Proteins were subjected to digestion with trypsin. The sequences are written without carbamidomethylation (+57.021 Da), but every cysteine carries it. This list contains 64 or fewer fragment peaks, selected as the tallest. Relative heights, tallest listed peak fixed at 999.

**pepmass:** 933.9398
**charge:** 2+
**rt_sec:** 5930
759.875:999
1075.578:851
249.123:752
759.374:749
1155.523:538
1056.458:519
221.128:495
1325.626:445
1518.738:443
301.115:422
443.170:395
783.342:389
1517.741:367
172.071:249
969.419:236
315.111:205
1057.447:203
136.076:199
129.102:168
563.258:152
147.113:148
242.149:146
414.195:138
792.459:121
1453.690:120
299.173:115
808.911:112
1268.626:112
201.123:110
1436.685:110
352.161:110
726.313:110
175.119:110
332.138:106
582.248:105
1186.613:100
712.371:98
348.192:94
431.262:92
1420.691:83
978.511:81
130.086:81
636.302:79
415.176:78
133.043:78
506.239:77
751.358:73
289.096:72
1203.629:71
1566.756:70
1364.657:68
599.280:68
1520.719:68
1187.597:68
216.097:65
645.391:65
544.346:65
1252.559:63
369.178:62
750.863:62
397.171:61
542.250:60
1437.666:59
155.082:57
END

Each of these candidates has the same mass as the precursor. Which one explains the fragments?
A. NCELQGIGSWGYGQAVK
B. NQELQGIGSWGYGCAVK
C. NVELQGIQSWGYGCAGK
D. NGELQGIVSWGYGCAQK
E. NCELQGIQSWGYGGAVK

D fits best. Matched b and y ions: 1 for A, 2 for B, 1 for C, 18 for D and 2 for E.

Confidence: 99%
Peak annotations:
147.113: y(1)+
506.239: y(4)+
563.258: y(5)+
726.313: y(6)+
783.342: y(7)+
969.419: y(8)+
1056.458: y(9)+
1155.523: y(10)+
1268.626: y(11)+
1325.626: y(12)+
1453.690: y(13)+
1566.756: y(14)+
172.071: b(2)+
301.115: b(3)+
414.195: b(4)+
542.250: b(5)+
599.280: b(6)+
712.371: b(7)+
129.102: y(1)-H2O+
130.086: y(1)-NH3+
1436.685: y(13)-NH3+
397.171: b(4)-NH3+
582.248: b(6)-NH3+
289.096: int. GCA
299.173: int. LQG
133.043: imm(C(cam))
136.076: imm(Y)